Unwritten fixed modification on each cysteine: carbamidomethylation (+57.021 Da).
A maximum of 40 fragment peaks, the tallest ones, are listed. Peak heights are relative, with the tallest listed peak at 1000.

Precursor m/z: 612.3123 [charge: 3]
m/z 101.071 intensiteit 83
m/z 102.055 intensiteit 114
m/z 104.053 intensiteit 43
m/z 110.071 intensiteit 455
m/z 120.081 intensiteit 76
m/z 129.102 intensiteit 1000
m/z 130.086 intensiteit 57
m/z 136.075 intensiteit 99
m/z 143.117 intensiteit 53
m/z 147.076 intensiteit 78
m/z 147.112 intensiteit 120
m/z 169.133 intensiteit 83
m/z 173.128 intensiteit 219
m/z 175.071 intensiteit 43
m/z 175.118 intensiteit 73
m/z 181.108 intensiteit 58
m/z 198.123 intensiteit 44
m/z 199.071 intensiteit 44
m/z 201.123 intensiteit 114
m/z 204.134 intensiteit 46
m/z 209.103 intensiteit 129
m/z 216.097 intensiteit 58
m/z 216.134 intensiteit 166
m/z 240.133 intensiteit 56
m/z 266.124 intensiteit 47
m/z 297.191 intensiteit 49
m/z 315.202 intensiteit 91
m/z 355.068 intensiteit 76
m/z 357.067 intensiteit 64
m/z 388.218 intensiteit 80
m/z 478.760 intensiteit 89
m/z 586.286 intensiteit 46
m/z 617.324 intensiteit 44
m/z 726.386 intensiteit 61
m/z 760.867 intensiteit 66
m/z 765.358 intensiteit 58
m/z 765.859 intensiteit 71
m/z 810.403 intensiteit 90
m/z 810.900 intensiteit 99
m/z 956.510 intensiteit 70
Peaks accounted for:
ion	m/z
y1 +K	147.11
y2 +G	204.13
y4 +PS	388.22
y9	956.51
y9^2	478.76
y14^2	760.87
y15^2 +V	810.40
b2 +SK	216.13
b3 +V	315.20
b6 +SSQ	617.32
y1-18	129.10
y1-17	130.09
b2-18	198.12
b3-18	297.19
immonium Q	101.07
immonium F	120.08
y15^2+i	810.90
Peptide call: SKVSSQFDPNKQTPSGK
ID confidence: good
Mods: none
Calculated monoisotopic mass: 1833.9221 Da
Precursor mass error: -3.8 ppm
Cleavages seen: 7 of 16
Source protein: Exosome complex component 10 (EXOSC10, Q01780)
Measured neutral mass: 1833.915 Da

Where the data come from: This sample is of Homo sapiens origin. Sample conditions: method: strong cation exchange fractionation; extract: strong cation exchange peptide fraction; fraction: SCX fraction X. The proteins were cleaved with trypsin. Fragmentation by HCD.